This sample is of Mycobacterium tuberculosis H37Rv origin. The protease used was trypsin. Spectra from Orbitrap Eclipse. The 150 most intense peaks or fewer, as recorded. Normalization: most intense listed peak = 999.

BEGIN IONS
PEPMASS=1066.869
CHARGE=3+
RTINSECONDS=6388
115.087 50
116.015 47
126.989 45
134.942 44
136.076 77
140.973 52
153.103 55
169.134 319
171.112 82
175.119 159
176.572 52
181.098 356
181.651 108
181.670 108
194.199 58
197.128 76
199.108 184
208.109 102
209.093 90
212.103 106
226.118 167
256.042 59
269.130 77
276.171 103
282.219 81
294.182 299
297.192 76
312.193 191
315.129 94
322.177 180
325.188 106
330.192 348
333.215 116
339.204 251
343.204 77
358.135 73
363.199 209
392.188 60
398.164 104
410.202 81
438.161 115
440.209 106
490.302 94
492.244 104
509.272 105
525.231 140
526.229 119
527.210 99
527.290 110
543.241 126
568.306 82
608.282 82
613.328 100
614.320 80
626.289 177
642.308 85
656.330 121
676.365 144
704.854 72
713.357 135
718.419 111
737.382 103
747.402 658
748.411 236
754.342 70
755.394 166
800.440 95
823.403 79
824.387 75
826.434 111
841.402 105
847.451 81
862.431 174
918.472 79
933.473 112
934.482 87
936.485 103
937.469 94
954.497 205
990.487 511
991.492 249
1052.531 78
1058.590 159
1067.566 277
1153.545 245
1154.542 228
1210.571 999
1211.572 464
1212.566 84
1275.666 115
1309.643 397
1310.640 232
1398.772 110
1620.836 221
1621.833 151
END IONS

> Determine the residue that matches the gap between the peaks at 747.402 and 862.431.
Spacing 115.029 -> aspartate (D), residue mass 115.027.

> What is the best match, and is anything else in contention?
* IDTGPTAVAQPNGEGAVPTLVGYGADAAIETSR: 99%

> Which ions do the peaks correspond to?
175.119 = y1 +R | 363.199 = y3 +TS | 492.244 = y4 +E | 676.365 = y6 +AI | 747.402 = y7 +A | 862.431 = y8 +D | 933.473 = y9 +A | 990.487 = y10 +G | 1153.545 = y11 +Y | 1210.571 = y12 +G | 1309.643 = y13 +V | 1620.836 = y16 +PTL | 656.330 = b7 | 755.394 = b8 +V | 826.434 = b9 +A | 954.497 = b10 +Q | 737.382 = b8-H2O | 936.485 = b10-H2O | 937.469 = b10-NH3 | 169.134 = int VP-CO | 171.112 = int AV | 181.098 = int PT-H2O | 197.128 = int VP | 199.108 = int PT | 212.103 = int PN | 226.118 = int QP | 294.182 = int PTL-H2O | 312.193 = int PTL | 315.129 = int GEGA | 325.188 = int GAVP | 358.135 = int NGEG | 526.229 = int PNGEGA | 136.076 = Y immonium | 748.411 = y7 M+1 | 934.482 = y9 M+1 | 991.492 = y10 M+1 | 1154.542 = y11 M+1 | 1211.572 = y12 M+1 | 1212.566 = y12 M+2 | 1310.640 = y13 M+1 | 1621.833 = y16 M+1

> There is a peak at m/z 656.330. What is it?
The signal at m/z 656.330 corresponds to b7, namely the first 7 residues (IDTGPTA), charge 1+.

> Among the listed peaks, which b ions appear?
b7, b8, b9 and b10.

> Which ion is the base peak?
The annotation at m/z 1210.571 is y12, which stands for the last 12 residues (GYGADAAIETSR), charge 1+.

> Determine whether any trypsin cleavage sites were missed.
There are none.